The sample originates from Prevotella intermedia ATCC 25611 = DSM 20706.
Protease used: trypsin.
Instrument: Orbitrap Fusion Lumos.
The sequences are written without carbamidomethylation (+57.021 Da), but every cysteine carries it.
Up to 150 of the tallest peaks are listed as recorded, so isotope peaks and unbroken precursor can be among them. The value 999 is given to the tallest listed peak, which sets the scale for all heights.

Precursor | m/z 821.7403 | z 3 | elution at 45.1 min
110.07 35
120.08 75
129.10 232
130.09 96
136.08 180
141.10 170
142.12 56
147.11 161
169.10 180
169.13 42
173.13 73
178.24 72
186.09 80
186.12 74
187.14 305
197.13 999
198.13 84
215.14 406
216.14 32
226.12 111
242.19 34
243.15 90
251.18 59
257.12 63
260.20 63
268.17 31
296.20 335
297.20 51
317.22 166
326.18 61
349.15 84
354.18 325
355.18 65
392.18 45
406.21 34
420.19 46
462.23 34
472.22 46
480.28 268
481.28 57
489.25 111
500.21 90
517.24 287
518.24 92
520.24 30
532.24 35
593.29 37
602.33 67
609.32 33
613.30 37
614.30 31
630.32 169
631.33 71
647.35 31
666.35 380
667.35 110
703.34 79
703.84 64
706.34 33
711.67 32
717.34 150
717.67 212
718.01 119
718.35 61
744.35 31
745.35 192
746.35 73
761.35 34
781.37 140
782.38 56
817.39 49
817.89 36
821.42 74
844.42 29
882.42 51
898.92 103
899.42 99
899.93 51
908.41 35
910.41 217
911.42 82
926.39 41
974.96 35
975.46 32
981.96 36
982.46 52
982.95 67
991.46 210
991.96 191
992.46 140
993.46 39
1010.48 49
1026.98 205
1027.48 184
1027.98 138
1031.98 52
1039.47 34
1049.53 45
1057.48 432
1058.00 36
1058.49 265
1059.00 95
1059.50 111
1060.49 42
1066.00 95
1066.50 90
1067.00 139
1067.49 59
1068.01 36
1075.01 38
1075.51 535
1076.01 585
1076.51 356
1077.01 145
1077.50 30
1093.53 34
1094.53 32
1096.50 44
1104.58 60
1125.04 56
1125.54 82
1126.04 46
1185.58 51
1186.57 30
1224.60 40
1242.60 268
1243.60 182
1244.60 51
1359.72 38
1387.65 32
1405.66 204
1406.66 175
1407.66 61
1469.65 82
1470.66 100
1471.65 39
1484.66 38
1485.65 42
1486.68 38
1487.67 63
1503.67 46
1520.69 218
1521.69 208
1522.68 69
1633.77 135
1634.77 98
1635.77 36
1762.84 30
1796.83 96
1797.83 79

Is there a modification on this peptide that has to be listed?
None.

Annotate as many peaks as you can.
  197.13 b2-H2O+
  1076.01 y19++ isotope
  1075.51 y19++
  1057.48 y9+
  215.14 b2+
  666.35 y6+
  1076.51 y19++ 2nd isotope
  296.20 b3-H2O+
  354.18 internal-PAGQ
  187.14 a2+
  517.24 internal-PAGQY
  1242.60 y11+
  480.28 y4+
  1058.49 y9+ isotope
  129.10 y1-H2O+
  910.41 y8+
  717.67 y19+++ isotope
  991.46 y17++
  1026.98 y18++
  991.96 y17++ isotope
  1027.48 y18++ isotope
  1243.60 y11+ isotope
  169.10 internal-PA
  136.08 imm. Y
  141.10 internal-PA-CO
  630.32 internal-PAGQYI
  317.22 y3+
  147.11 y1+
  717.34 y19+++
  1077.01 y19++ 3rd isotope
  781.37 y7+
  992.46 y17++ 2nd isotope
  1067.00 y19-NH3++
  1027.98 y18++ 2nd isotope
  1633.77 y14+
  718.01 y19+++ 2nd isotope
  226.12 internal-PAG
  1059.50 y9+ 2nd isotope
  667.35 y6+ isotope
  898.92 y15++
  899.42 y15++ isotope
  1634.77 y14+ isotope
  130.09 y1-NH3+
  518.24 internal-PAGQY isotope
  349.15 internal-GQY
  198.13 b2-H2O+ isotope
  1125.54 y20++ isotope
  911.42 y8+ isotope
  186.09 internal-GQ
  120.08 imm. F
  186.12 internal-GK
  631.33 internal-PAGQYI isotope
  355.18 internal-PAGQ isotope
  257.12 internal-AGQ
  260.20 y2+
  718.35 y19+++ 3rd isotope
  481.28 y4+ isotope
  782.38 y7+ isotope
  1125.04 y20++
  982.46 y17-H2O++
  1185.58 y10+
  899.93 y15++ 2nd isotope
  297.20 b3-H2O+ isotope
  1244.60 y11+ 2nd isotope
  817.39 y14++
  420.19 internal-AGQY
  1503.67 y13-NH3+
  1126.04 y20++ 2nd isotope
  1060.49 y9+ 3rd isotope
  1224.60 y11-H2O+
  593.29 y10++
  1635.77 y14+ 2nd isotope
  817.89 y14++ isotope
  1039.47 y9-H2O+
  242.19 y2-H2O+
  1093.53 b20-H2O++
  462.23 internal-GQYI
  609.32 y5+
  216.14 b2+ isotope
  268.17 internal-VPA
  1186.57 y10+ isotope
  520.24 y9-H2O++

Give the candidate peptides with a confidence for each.
1) ITVPAGQYIMFGKFEDGEYGIK, probable